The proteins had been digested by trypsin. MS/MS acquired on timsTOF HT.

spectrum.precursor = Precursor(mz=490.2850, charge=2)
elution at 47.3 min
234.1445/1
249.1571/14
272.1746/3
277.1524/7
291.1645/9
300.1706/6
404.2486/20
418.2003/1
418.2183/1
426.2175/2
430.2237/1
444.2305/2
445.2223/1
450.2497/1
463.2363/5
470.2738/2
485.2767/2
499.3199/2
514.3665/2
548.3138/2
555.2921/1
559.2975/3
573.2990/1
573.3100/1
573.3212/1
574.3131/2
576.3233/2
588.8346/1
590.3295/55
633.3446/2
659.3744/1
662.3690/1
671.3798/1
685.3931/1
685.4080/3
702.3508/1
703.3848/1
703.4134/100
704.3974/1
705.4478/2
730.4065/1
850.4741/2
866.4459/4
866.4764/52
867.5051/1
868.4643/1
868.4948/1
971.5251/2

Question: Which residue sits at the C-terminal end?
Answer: Lysine [K].

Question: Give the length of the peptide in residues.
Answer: The peptide is 8 residues long.

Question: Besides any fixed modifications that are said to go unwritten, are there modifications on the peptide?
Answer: No, none.

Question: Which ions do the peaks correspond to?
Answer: 234.1445 -> y2; 249.1571 -> a2; 272.1746 -> int. IW-CO; 277.1524 -> b2; 291.1645 -> y3; 300.1706 -> int. IW; 404.2486 -> y4; 463.2363 -> int. YIW; 470.2738 -> int. IWLG; 573.2990 -> y5-NH3; 576.3233 -> b4; 590.3295 -> y5; 685.4080 -> y6-H2O; 703.4134 -> y6; 866.4764 -> y7

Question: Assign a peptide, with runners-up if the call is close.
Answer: IYIWLGSK, 99%

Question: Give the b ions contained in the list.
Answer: b2 and b4.